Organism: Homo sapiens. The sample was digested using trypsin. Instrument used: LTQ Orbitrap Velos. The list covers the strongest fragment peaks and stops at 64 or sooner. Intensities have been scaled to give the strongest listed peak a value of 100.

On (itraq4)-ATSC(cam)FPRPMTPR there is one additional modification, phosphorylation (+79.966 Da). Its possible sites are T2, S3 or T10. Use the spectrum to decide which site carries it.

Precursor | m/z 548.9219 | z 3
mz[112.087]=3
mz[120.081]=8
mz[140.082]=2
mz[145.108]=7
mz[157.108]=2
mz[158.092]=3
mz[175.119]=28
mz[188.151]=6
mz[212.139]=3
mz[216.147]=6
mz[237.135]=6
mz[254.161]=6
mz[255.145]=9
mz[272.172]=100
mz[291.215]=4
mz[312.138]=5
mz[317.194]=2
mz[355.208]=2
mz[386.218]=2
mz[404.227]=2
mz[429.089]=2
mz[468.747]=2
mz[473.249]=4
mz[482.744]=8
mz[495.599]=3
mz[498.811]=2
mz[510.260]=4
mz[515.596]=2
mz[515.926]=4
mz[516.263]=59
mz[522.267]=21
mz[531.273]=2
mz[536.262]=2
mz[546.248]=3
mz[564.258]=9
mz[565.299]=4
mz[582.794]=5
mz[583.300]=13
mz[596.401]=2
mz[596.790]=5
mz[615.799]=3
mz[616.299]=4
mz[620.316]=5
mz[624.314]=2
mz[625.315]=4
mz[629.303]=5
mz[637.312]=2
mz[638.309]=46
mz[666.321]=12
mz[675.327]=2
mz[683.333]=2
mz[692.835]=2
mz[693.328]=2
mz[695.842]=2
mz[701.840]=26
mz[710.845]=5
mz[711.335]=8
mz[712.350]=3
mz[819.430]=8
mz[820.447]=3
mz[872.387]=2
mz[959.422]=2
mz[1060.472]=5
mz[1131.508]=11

Agreement with b7++ at 482.744, b4 at 564.258 and b9++ at 596.790 is found for T10 but not for S3. Looking at b7++ at 482.744, b4 at 564.258 and b9++ at 596.790, the match is with T10, not with T2. The peptide is (itraq4)-ATSC(cam)FPRPMT(ph)PR; the site is T10.

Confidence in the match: 0.99
Matched peaks: 272.172 is y2 | 516.263 is precursor-H3PO4+++ | 638.309 is b10-H3PO4++ | 175.119 is y1 | 522.267 is b8-H2O++ | 583.300 is y5-H3PO4 | 666.321 is y11-H3PO4++ | 255.145 is y2-NH3 | 564.258 is b4 | 482.744 is b7++ | 120.081 is imm. F | 145.108 is intact tag | 254.161 is y2-H2O | 216.147 is b1 | 188.151 is a1 | 596.790 is b9++ | 616.299 is y10-H3PO4++ 13C | 112.087 is imm. R-NH3 | 546.248 is b4-H2O | 158.092 is y1-NH3 | 615.799 is y10-H3PO4++ | 536.262 is a4 | 531.273 is b8++ | 317.194 is b2 | 355.208 is y3-H3PO4 | 404.227 is b3 | 386.218 is b3-H2O | 157.108 is y1-H2O